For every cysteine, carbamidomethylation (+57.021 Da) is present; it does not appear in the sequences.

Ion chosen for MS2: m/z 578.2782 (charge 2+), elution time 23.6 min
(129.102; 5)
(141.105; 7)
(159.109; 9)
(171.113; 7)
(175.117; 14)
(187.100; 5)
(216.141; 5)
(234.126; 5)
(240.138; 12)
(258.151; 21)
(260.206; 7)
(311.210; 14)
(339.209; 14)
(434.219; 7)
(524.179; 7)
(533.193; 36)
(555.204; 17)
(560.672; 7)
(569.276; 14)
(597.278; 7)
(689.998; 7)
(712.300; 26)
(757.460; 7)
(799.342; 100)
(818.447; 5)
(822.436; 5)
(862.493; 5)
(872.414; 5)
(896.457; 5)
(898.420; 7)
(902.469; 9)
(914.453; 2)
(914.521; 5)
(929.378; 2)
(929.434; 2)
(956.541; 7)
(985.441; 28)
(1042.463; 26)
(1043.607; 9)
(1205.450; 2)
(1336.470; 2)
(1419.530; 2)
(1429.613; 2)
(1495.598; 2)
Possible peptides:
  LGSVSDYCVR | confident
Molecular formula: C48H78N14O17S; Mass error: +2.5 ppm; Matched intensity: 50%; Cleavages seen: 8 of 9; Neutral mass: 1154.542 Da
Assigned peaks: b2+ at 171.113; y1+ at 175.117; b3-H2O+ at 240.138; y3+ at 434.219; p-H2O++ at 569.276; y4+ at 597.278; y5+ at 712.300; y6+ at 799.342; y7+ at 898.420; y8+ at 985.441; y9+ at 1042.463

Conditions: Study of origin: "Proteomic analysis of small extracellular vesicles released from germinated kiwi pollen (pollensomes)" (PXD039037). This one is from Actinidia chinensis. Extracellular vesicles (pollensomes) were isolated from the medium of kiwi pollen germinated in vitro and profiled by proteomics. The aim was to characterise the vesicle proteome and its markers such as ALIX homolog. Sample details: material: extracellular vesicles from pollen; treatment: germinated pollen; medium: germination medium (10% sucrose, boric acid, calcium nitrate). Protease for the digest: trypsin. MS instrument: TripleTOF 6600.